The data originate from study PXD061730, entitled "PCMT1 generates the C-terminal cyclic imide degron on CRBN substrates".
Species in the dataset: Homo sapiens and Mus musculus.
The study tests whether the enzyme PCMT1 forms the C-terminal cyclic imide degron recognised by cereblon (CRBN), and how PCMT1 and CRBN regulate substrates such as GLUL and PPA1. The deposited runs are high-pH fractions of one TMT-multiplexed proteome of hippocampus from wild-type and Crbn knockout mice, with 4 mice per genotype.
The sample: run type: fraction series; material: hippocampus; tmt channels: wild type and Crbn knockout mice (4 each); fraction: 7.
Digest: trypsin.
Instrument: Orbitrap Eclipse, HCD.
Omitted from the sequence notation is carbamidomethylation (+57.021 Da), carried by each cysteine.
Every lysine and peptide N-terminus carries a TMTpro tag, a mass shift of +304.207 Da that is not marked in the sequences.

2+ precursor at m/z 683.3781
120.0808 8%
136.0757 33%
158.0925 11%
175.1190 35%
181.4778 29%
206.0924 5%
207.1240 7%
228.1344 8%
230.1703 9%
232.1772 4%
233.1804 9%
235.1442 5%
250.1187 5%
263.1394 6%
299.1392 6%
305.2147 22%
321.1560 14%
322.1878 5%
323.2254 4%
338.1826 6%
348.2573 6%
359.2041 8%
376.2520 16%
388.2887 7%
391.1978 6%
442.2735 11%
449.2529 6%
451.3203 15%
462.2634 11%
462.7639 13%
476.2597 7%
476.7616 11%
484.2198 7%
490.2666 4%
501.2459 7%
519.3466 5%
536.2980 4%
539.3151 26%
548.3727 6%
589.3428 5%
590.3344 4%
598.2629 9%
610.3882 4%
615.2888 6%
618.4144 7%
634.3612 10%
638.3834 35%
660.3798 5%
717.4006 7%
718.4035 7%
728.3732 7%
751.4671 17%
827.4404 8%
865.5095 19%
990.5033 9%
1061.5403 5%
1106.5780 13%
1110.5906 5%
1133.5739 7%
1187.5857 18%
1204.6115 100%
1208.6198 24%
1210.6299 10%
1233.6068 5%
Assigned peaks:
- y1+ +R, 175.1190
- y2+ +Y, 338.1826
- y3+ +Y, 501.2459
- y4+ +N, 615.2888
- y5+ +L, 728.3732
- y6+ +V, 827.4404
- y7+ +Y, 990.5033
- b1+ +A, 376.2520
- b2+ +Y, 539.3151
- b3+ +V, 638.3834
- b4+ +L, 751.4671
- b5+ +N, 865.5095
- y1-NH3+, 158.0925
- y2-NH3+, 321.1560
- y3-NH3+, 484.2198
- y4-NH3+, 598.2629
- a1+, 348.2573
- a3+, 610.3882
- int LNY, 391.1978
- int YVLN, 490.2666
- Y immonium, 136.0757
- tag ion, 305.2147
Shortlist:
#1 AYVLNYYR [secure, 99%]
Error: +0.2 ppm | Share of listed intensity explained: 41% | Cleavages seen: 7 of 7 | Cleavage: one end was not made by the enzyme | Residues the ladder does not order: none